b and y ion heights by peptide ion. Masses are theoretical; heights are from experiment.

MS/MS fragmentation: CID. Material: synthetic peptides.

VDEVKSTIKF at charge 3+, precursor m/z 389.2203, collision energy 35
166.086 / 23 "y1"
215.103 / 18 "b2"
286.158 / 2 "b5^2+"
294.181 / 2 "y2"
298.176 / 2 "y5^2+"
344.145 / 5 "b3"
362.224 / 4 "y6^2+"
380.198 / 10 "b7^2+"
407.265 / 3 "y3"
411.758 / 20 "y7^2+"
443.214 / 3 "b4"
476.279 / 67 "y8^2+"
500.787 / 69 "b9^2+"
508.313 / 3 "y4"
533.793 / 100 "y9^2+"
571.309 / 1 "b5"
595.345 / 5 "y5"
658.341 / 1 "b6"
872.472 / 1 "b8"

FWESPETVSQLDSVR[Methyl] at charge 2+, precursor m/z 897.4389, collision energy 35
288.203 / 2 "y2"
334.155 / 21 "b2"
375.235 / 7 "y3"
463.198 / 10 "b3"
490.262 / 7 "y4"
509.780 / 1 "y9^2+"
550.230 / 21 "b4"
603.346 / 10 "y5"
622.828 / 12 "y11^2+"
666.344 / 15 "y12^2+"
730.865 / 15 "y13^2+"
731.405 / 15 "y6"
776.325 / 14 "b6"
818.437 / 100 "y7"
823.905 / 22 "y14^2+"
877.373 / 7 "b7"
917.505 / 15 "y8"
976.441 / 31 "b8"
1018.553 / 14 "y9"
1063.473 / 4 "b9"
1147.595 / 9 "y10"
1191.532 / 6 "b10"
1244.648 / 98 "y11"
1304.616 / 3 "b11"
1331.680 / 38 "y12"
1419.643 / 7 "b12"
1460.723 / 13 "y13"
1506.675 / 1 "b13"
1605.743 / 4 "b14"

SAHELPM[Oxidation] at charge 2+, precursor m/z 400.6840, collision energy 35
166.053 / 12 "y1"
263.106 / 100 "y2"
296.135 / 1 "b3"
318.161 / 4 "b6^2+"
321.649 / 3 "y5^2+"
376.190 / 2 "y3"
425.178 / 7 "b4"
538.262 / 89 "b5"
635.315 / 16 "b6"

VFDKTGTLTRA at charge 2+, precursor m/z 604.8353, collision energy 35
246.156 / 2 "y2"
247.144 / 6 "b2"
347.204 / 5 "y3"
362.171 / 10 "b3"
424.253 / 25 "y8^2+"
460.288 / 9 "y4"
481.767 / 35 "y9^2+"
490.266 / 13 "b4"
555.301 / 42 "y10^2+"
560.311 / 57 "b10^2+"
561.336 / 27 "y5"
591.314 / 19 "b5"
618.357 / 60 "y6"
648.335 / 4 "b6"
719.405 / 100 "y7"
749.383 / 2 "b7"
847.500 / 18 "y8"
862.467 / 3 "b8"
962.527 / 29 "y9"
963.515 / 11 "b9"

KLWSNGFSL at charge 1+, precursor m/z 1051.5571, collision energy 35
428.266 / 17 "b3"
515.298 / 15 "b4"
537.267 / 3 "y5"
624.299 / 12 "y6"
629.341 / 13 "b5"
686.362 / 15 "b6"
810.378 / 33 "y7"
833.430 / 100 "b7"
920.462 / 60 "b8"
923.462 / 14 "y8"